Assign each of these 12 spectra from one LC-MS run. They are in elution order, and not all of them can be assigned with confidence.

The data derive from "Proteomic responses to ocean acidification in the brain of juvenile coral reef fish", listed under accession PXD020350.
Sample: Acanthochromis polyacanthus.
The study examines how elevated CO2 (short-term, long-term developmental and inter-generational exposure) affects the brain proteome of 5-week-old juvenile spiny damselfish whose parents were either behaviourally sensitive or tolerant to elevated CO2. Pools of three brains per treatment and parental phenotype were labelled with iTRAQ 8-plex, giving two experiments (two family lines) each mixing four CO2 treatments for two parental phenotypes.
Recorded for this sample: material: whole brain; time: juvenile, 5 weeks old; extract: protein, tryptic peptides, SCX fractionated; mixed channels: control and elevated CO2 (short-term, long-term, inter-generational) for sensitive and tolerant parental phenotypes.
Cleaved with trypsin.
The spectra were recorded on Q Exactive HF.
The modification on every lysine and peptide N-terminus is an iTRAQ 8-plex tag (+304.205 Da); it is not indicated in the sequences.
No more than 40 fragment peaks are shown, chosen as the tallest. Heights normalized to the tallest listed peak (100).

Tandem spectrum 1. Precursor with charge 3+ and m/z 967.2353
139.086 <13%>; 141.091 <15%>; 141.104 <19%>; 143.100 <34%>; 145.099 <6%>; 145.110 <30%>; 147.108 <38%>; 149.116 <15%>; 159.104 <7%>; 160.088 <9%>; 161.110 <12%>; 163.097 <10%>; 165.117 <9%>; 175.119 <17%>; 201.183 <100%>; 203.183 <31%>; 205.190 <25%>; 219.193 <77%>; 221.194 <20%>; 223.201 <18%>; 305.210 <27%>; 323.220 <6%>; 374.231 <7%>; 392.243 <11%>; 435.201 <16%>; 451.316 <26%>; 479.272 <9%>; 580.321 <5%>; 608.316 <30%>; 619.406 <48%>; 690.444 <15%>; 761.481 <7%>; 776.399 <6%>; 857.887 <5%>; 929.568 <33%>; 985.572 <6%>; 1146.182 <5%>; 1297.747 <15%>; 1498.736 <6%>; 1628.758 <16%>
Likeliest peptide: SSEPAKAEEKPAAAPAK selected as M+1 (prob. 99%)
Labelled peaks:
ion	m/z
y3	619.41
y7	929.57
b3	608.32
tag ion	305.21
y1	451.32
y4	690.44
b1	392.24
b2	479.27
y5	761.48
b10++	985.57
b5	776.40
y14++	1146.18
a3	580.32

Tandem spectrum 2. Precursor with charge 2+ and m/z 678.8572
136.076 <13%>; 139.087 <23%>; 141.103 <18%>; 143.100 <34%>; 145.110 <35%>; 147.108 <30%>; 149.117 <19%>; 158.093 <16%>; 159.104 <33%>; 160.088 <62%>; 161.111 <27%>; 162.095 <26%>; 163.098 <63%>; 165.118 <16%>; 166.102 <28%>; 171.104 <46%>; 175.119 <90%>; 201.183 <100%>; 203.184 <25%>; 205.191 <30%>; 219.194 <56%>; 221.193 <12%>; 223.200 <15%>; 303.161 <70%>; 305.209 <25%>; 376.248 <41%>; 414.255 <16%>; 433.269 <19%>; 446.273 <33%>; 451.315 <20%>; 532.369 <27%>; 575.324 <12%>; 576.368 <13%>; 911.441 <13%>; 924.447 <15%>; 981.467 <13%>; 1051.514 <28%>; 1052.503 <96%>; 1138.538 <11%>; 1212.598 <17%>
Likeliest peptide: AQYEN[Deamidated]LSAR (prob. 35%) or AQ[Deamidated]YENLSAR (prob. 5%)
The site of the modification is ambiguous.
Labelled peaks (first sequence):
ion	m/z
y1	175.12
b1	376.25
y4	446.27
y1-NH3	158.09
imm(Y)	136.08
b5	911.44
y8	981.47

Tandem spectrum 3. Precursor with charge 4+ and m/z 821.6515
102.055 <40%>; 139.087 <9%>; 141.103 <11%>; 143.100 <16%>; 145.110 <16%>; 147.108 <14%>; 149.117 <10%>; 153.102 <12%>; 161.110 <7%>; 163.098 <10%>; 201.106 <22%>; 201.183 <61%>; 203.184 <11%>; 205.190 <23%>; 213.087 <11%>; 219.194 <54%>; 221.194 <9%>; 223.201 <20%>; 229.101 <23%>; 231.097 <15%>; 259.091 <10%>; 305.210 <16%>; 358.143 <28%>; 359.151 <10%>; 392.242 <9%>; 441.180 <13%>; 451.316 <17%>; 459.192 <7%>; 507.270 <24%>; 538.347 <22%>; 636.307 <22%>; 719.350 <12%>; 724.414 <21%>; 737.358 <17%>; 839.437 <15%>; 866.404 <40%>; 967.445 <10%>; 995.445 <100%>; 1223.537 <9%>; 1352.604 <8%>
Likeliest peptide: SDETEEPMETEQATEKDGESK selected as M+1 (prob. 90%) or SDETEEPMETEQ[Deamidated]ATEKDGESK (prob. 10%)
Deamidation and a 13C precursor both add about 1 Da.
Labelled peaks (first sequence):
ion	m/z
b6	995.45
imm(E)	102.06
b5	866.40
int. EPM	358.14
b2	507.27
y2	538.35
b3	636.31
y4	724.41
y1	451.32
b4	737.36
tag ion	305.21
y5	839.44
b4-H2O	719.35
a6	967.45
b8	1223.54
b1	392.24
int. PMET	459.19

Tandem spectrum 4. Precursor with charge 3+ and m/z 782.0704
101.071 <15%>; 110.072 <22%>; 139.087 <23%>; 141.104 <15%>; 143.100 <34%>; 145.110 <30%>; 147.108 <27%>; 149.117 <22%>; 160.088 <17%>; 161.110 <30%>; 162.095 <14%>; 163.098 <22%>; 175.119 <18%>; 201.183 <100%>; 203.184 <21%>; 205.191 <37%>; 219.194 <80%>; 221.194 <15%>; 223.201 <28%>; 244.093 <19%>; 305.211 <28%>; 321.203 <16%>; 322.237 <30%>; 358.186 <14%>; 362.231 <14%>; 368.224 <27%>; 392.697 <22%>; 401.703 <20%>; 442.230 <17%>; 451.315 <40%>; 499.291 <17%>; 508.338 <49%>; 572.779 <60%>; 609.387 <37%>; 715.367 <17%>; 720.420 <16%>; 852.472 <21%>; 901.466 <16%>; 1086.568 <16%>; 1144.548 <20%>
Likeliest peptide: GHTDSVQDISFDQTGK selected as M+1 (prob. 99%)
Labelled peaks:
ion	m/z
b8++	572.78
y2	508.34
y1	451.32
y3	609.39
tag ion	305.21
imm(H)	110.07
b5-H2O++	392.70
y5	852.47
b8	1144.55
b5++	401.70
b4	715.37
b6-H2O++	442.23
b2	499.29
y4-NH3	720.42
y7	1086.57
b6	901.47
imm(Q)	101.07
b4++	358.19
b1	362.23

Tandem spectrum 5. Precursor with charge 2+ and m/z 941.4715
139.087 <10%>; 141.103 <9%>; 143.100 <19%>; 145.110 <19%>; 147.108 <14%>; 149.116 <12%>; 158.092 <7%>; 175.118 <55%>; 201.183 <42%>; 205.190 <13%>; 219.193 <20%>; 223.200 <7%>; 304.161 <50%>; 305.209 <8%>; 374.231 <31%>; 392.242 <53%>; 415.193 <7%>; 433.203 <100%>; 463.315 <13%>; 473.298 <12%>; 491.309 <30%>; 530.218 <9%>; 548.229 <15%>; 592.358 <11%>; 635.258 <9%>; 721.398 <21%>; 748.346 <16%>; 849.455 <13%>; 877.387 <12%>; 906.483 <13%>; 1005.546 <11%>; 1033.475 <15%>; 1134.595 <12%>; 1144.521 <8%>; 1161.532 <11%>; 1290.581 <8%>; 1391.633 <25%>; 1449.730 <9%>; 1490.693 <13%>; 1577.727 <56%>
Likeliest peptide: SVTEQGVELSN[Deamidated]EER (prob. 99%)
Labelled peaks:
ion	m/z
y3	433.20
y1	175.12
b1	392.24
y2	304.16
b2	491.31
y12	1391.63
b4	721.40
y6	748.35
y9	1033.48
y4	548.23
y13	1490.69
b5	849.46
a2	463.32
b6	906.48
b2-H2O	473.30
y7	877.39
b8	1134.60
b7	1005.55
y10	1161.53
b3	592.36
y4-H2O	530.22
y5	635.26
b11	1449.73
y11	1290.58
y10-NH3	1144.52
tag ion	305.21
y3-H2O	415.19
y1-NH3	158.09

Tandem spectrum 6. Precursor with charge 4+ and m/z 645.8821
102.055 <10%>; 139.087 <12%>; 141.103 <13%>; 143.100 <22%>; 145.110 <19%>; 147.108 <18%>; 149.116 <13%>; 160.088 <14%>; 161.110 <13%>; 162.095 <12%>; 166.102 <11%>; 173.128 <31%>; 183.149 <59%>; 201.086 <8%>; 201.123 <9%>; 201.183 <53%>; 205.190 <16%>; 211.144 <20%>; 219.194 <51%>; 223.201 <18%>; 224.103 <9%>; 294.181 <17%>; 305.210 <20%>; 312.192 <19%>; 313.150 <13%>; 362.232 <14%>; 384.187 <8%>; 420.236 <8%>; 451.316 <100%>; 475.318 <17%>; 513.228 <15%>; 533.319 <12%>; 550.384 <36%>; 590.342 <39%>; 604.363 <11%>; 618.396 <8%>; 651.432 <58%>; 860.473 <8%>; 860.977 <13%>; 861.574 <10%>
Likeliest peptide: GLN[Deamidated]GQKPSGAAEPITVK (prob. 99%)
Labelled peaks:
ion	m/z
y1	451.32
y3	651.43
b3	590.34
y2	550.38
tag ion	305.21
int. PIT	312.19
b2	475.32
int. PIT-H2O	294.18
int. PSGAAE	513.23
b1	362.23
b12++ isotope	860.98
int. PSGA	313.15
b6++	604.36
y5	861.57
imm(E)	102.06
int. PSGAA	384.19
b12++	860.47

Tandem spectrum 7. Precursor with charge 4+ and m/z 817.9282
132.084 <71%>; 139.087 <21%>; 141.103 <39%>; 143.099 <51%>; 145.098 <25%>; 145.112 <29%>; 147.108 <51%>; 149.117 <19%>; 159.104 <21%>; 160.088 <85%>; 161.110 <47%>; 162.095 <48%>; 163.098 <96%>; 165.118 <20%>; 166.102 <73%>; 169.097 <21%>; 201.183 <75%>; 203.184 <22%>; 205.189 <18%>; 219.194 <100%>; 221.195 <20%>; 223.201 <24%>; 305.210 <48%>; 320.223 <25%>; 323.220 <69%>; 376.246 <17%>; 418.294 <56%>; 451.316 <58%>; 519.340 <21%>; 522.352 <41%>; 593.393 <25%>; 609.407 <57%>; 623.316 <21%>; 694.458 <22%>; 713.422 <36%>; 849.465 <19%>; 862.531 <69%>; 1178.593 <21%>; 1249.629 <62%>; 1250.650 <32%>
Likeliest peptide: LTSQDSGAGGAPPSAGNVASSTSTPATAAK selected as M+1 (prob. 85%) or LTSQDSGAGGAPPSAGN[Deamidated]VASSTSTPATAAK (prob. 5%)
Deamidation and a 13C precursor both add about 1 Da.
Labelled peaks (first sequence):
ion	m/z
y6	862.53
b11	1249.63
y1	451.32
b1	418.29
tag ion	305.21
y2	522.35
y3	593.39
b2	519.34
b10	1178.59
b5	849.47

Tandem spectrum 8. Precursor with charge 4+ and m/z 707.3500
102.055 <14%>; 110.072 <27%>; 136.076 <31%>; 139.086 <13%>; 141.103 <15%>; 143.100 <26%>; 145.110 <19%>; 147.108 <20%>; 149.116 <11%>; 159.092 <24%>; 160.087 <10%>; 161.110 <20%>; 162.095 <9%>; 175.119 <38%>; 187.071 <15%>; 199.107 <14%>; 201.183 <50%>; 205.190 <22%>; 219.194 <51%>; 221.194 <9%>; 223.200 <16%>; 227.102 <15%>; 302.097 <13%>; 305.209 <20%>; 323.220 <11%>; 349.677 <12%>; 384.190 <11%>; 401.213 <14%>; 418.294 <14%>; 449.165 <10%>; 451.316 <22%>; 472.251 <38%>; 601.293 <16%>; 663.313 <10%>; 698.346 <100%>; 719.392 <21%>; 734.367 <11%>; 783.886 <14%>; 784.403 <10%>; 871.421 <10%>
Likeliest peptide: KDDGSYYEFGEDIPEAPER selected as M+1 (prob. 90%)
Labelled peaks:
ion	m/z
y6	698.35
y1	175.12
y4	472.25
imm(Y)	136.08
y5	601.29
imm(E)	102.06
y3	401.21
int. GED	302.10
y6++	349.68
y3-NH3	384.19
int. FGED	449.17

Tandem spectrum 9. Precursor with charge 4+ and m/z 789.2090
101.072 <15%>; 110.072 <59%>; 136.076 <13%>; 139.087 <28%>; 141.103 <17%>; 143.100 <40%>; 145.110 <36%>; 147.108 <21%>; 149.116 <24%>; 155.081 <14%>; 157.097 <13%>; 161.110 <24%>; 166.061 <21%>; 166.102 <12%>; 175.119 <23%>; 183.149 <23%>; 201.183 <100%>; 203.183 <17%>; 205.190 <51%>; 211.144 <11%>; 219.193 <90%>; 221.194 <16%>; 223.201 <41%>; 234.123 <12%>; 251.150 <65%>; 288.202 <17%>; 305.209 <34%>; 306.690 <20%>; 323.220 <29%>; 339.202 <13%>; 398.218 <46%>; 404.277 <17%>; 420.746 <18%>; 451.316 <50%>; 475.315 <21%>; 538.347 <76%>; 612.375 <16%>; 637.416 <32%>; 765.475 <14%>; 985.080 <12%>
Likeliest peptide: GIHVEVAGKDYETLGPLQVSK selected as M+1 (prob. 90%)
Labelled peaks:
ion	m/z
y2	538.35
imm(H)	110.07
y1	451.32
tag ion	305.21
y3	637.42
b2	475.32
b3++	306.69
b5++	420.75
b3	612.38
imm(Q)	101.07
y4	765.48
int. PLQ	339.20
imm(Y)	136.08

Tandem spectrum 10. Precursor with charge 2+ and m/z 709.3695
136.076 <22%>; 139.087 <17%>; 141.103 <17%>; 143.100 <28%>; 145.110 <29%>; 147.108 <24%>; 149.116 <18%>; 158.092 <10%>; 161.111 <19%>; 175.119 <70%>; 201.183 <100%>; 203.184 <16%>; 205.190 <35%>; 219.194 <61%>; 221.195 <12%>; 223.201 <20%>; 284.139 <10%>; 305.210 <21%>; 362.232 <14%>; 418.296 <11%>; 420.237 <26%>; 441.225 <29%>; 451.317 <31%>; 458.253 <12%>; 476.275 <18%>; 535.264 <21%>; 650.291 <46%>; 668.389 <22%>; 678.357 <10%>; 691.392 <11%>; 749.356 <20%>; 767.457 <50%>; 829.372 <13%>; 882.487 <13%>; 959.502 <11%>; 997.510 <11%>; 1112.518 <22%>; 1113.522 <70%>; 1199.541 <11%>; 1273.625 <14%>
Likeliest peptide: DDDVPLPWR selected as M+1 (prob. 90%)
Labelled peaks:
ion	m/z
y1	175.12
y6	767.46
b3	650.29
y3-NH3	441.23
b1	420.24
y5	668.39
tag ion	305.21
b2	535.26
b4	749.36
y7	882.49
y3	458.25
y8	997.51
b6	959.50
y1-NH3	158.09

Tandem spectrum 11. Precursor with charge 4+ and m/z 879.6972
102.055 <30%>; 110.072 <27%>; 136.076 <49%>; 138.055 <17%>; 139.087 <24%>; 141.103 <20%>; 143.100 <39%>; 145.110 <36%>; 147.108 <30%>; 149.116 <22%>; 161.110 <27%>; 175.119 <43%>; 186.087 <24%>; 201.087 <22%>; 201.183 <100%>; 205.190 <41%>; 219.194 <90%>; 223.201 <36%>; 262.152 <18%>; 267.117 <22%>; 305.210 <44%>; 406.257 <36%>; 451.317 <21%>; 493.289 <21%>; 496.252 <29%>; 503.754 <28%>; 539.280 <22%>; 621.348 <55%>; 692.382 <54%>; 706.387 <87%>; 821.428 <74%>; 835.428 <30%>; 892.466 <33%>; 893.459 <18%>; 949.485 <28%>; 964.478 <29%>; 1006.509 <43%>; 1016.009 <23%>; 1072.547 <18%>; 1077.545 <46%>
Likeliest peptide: TSQAEAGGAM[Oxidation]FLLDDQYKEEPLSFSR selected as M+1 (prob. 99%)
Labelled peaks:
ion	m/z
y6	706.39
b5	821.43
b3	621.35
b4	692.38
imm(Y)	136.08
b9	1077.55
tag ion	305.21
y1	175.12
b8	1006.51
b1	406.26
b6	892.47
imm(E)	102.06
y7	835.43
y8	964.48
y4	496.25
b7	949.49
int. AGG	186.09
y14++	1016.01
int. AE	201.09
b2	493.29
y2	262.15
y15++	1072.55
y12-NH3++	893.46

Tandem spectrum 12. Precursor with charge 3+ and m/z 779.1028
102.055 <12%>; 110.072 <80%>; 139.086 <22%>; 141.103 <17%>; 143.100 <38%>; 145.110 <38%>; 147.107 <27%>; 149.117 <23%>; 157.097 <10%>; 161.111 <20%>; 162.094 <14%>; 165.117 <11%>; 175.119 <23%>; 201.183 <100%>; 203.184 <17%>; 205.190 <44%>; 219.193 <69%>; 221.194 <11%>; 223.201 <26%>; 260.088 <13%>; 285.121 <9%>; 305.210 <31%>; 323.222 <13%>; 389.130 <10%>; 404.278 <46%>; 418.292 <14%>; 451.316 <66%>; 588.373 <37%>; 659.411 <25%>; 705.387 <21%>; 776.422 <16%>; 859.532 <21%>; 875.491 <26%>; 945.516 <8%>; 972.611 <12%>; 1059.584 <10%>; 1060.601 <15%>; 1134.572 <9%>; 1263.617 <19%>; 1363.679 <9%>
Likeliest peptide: VWDAVSGDEVLSLAHK selected as M+1 (prob. 99%)
Labelled peaks:
ion	m/z
imm(H)	110.07
y1	451.32
b1	404.28
y2	588.37
tag ion	305.21
b5	875.49
y3	659.41
y5	859.53
b3	705.39
b9	1263.62
b4	776.42
int. SGD	260.09
imm(E)	102.06
y6	972.61
int. SGDE	389.13
b8	1134.57